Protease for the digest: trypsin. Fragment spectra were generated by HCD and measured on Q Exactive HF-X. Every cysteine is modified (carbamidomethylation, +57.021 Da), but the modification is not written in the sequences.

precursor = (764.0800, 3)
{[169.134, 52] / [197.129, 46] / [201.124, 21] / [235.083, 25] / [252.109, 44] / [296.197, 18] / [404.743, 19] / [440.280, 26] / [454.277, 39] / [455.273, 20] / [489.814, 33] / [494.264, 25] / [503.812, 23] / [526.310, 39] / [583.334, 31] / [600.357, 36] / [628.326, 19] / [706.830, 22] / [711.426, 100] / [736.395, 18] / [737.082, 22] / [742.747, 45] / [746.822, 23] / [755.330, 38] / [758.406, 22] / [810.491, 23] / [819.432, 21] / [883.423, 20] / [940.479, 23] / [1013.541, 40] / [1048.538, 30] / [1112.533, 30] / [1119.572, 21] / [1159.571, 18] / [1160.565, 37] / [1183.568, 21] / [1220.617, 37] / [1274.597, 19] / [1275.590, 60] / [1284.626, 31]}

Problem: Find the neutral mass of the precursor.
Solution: Subtract 1.00728 from the m/z and multiply the result by 3: 2289.218 Da.

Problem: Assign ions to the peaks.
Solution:
| m/z | ion |
|---|---|
| 494.264 | y4 |
| 736.395 | y6 +LE |
| 883.423 | y7 +M(+15.99) |
| 1112.533 | y9 +TQ |
| 1183.568 | y10 +A |
| 1284.626 | y11 +T |
| 455.273 | b4 |
| 526.310 | b5 +A |
| 583.334 | b6 +G |
| 711.426 | b7 +K |
| 404.743 | b8^2 +P |
| 454.277 | b9^2 +V |
| 503.812 | b10^2 +V |
| 819.432 | y7-CH4SO |
| 1048.538 | y9-CH4SO |
| 1119.572 | y10-CH4SO |
| 1220.617 | y11-CH4SO |
| 742.747 | p-CH4SO^3 |
| 758.406 | p-NH3^3 |
| 296.197 | internal PVV |

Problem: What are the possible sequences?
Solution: RANIAGKPVVTATQM(+15.99)LESM(+15.99)IK [99%]